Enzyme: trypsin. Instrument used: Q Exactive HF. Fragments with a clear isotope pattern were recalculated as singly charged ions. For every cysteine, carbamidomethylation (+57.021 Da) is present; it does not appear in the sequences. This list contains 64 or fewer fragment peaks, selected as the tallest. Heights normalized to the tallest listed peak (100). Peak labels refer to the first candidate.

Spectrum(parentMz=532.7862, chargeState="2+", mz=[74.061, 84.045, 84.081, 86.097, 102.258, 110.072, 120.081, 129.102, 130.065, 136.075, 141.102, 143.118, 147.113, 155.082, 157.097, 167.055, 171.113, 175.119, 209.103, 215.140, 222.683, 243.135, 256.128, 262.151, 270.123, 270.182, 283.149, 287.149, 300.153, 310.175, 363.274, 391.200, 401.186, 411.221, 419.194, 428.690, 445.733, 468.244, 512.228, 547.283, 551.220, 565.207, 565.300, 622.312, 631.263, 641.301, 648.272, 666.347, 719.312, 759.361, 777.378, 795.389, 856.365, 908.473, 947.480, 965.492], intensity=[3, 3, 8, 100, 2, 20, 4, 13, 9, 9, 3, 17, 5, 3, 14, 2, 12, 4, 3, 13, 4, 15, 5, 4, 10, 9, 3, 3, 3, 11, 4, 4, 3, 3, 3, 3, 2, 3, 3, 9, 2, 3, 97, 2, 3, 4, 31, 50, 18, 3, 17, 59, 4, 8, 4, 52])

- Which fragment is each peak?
  y1 147.113, y2 310.175, y3 411.221, y4 468.244, y5 565.300, y5(2+) 283.149, y6 666.347, y7 795.389, y8 908.473, y9 965.492, b2 157.097, b3 270.182, y5-H2O 547.283, y7-H2O 777.378, y8-H2O(2+) 445.733, y9-H2O 947.480, a2 129.102, int GI-CO 143.118, int PG 155.082, int GI 171.113, int IE-CO 215.140, int IE 243.135, int TPG 256.128, int GIE 300.153, int PGTY 419.194, T immonium 74.061, E-H2O immonium 84.045, K-NH3 immonium 84.081, L/I immonium 86.097, Y immonium 136.075

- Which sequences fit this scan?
  VGIETPGTYK
Probability correct: 99%

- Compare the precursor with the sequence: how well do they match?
  The expected m/z is 532.7848, making the error +2.7 ppm.

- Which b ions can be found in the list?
  b2 and b3.

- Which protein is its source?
  1,4-alpha-glucan-branching enzyme (BJF96_g6249, A0A2J8DY59), residues 641 to 650.